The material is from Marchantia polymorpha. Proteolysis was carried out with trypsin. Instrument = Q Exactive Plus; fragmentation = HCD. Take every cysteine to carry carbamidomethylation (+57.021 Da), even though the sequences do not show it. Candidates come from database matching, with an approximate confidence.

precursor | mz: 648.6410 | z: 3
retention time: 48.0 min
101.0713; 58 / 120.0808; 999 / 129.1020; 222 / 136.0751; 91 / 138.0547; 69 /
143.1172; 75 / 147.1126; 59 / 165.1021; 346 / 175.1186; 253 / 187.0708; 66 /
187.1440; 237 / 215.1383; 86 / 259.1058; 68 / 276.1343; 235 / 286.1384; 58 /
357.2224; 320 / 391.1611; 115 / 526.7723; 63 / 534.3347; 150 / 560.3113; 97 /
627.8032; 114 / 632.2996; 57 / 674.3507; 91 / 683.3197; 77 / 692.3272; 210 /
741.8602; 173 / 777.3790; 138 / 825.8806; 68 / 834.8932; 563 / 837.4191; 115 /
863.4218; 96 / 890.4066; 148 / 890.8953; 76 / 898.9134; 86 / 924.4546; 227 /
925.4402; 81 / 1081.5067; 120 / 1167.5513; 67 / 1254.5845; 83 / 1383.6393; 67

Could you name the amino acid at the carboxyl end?
Arginine (R)

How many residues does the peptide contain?
It contains 17 residues.

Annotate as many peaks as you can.
  120.0808 F immonium
  834.8932 y15++
  357.2224 y3-H2O
  175.1186 y1
  276.1343 b2
  924.4546 y8
  692.3272 y12++
  741.8602 y13++
  890.4066 y16-NH3++
  777.3790 y14++
  837.4191 y7
  391.1611 b3
  627.8032 y11++
  560.3113 y5
  136.0751 Y immonium
  674.3507 y6
  898.9134 y16++
  1254.5845 y11
  683.3197 y12-H2O++
  825.8806 y15-H2O++
  259.1058 b2-NH3
  1383.6393 y12
  187.0708 int DA
  526.7723 y9++
  286.1384 int DAV
  101.0713 Q immonium

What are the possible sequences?
FQDAVESDKSYNANLSR [99%]

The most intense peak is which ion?
m/z 120.0808 represents F immonium, namely the immonium ion of phenylalanine.

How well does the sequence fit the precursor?
-0.5 ppm, based on a calculated m/z of 648.6413.